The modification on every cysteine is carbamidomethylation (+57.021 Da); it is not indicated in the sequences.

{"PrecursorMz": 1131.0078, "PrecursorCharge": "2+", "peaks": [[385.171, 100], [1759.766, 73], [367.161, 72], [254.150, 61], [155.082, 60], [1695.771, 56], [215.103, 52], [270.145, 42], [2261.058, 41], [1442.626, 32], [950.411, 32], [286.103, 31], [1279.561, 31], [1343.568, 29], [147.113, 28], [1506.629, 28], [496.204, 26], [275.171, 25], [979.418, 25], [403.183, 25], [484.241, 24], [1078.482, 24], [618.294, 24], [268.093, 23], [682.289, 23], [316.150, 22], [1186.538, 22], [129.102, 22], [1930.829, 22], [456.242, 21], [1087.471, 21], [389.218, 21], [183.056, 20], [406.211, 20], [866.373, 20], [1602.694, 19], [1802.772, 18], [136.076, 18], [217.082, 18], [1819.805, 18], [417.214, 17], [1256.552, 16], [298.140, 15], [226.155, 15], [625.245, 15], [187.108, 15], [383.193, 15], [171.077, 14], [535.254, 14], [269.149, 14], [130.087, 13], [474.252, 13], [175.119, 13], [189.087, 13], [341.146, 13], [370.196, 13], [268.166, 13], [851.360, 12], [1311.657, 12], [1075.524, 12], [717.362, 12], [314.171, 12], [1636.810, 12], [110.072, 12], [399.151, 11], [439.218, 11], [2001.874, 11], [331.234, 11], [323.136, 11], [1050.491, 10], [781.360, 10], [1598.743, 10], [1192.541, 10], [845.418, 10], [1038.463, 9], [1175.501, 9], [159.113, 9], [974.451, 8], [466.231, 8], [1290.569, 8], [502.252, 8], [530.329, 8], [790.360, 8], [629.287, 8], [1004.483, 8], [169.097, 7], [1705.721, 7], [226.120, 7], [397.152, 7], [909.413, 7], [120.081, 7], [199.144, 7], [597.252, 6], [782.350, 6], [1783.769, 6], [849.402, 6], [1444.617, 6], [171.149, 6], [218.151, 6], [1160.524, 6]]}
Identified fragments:
b4-H2O	385.171
y15	1759.766
internal VPG	254.150
y15-CH4SO	1695.771
b2	215.103
y12-CH4SO	1442.626
y11-CH4SO	1279.561
y11	1343.568
y1	147.113
y12	1506.629
y3	275.171
b4	403.183
b5-H2O	484.241
y6-CH4SO	618.294
y6	682.289
b3	316.150
y1-H2O	129.102
y4	406.211
Y immonium	136.076
internal PGVY	417.214
b3-H2O	298.140
a2	187.108
y5	535.254
y1-NH3	130.087
a5	474.252
y7-CH4SO	717.362
y7	781.360
y8-CH4SO	845.418
y9	1038.463
b5	502.252
y8	909.413
y2	218.151
Candidate: VDTSVPGVYSW[+31.9898]EQVM[+15.9949]EMGAK
Posterior probability: 0.90
Mods: dioxidation on W11 and oxidation on M15
Error: -0.8 ppm
Intensity explained: 44%
Measured neutral mass: 2260.001 Da
Stretches of unproven order: V1-D2, P6-V8, S10-W11

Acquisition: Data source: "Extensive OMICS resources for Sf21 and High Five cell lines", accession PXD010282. The study covers Spodoptera frugiperda and Trichoplusia ni. Proteolytic enzyme: trypsin. Charge deconvolution was applied to those fragments whose charge was readable.